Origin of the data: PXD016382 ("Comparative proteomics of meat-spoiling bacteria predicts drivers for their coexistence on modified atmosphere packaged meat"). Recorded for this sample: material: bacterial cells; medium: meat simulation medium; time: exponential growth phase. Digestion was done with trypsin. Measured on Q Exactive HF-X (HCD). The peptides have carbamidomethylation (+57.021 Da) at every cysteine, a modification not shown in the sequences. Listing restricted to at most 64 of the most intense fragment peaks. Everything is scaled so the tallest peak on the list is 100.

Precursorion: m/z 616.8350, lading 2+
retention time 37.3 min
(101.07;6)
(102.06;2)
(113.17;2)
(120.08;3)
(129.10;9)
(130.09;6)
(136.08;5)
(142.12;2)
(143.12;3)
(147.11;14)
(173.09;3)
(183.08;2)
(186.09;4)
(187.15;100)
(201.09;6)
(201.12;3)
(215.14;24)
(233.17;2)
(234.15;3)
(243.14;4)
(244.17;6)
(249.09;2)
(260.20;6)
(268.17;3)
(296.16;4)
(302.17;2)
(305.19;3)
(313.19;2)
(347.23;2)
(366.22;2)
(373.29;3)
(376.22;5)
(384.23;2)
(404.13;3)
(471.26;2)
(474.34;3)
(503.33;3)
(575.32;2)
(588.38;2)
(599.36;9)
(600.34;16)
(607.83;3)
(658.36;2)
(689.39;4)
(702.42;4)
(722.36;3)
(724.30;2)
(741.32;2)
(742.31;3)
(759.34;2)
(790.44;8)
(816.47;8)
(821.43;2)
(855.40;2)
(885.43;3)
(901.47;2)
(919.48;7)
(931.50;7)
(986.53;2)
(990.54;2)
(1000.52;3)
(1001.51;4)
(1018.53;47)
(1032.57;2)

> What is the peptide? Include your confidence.
TLSDNNNTLIK [0.99]

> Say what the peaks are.
187.15  a2
1018.53  y9
215.14  b2
147.11  y1
129.10  y1-H2O
816.47  y7
931.50  y8
130.09  y1-NH3
260.20  y2
1001.51  y9-NH3
702.42  y6
373.29  y3
742.31  b7-NH3
607.83  precursor-H2O++
474.34  y4
201.12  internal-LS
1000.52  y9-H2O
588.38  y5
741.32  b7-H2O
759.34  b7
302.17  b3
Another precursor seems to contribute: EAIETADGVTVK (2+, m/z 616.83): b2 201.09, y3 347.23, y5 503.33, y7 689.39, y8 790.44, y9 919.48, y10 1032.57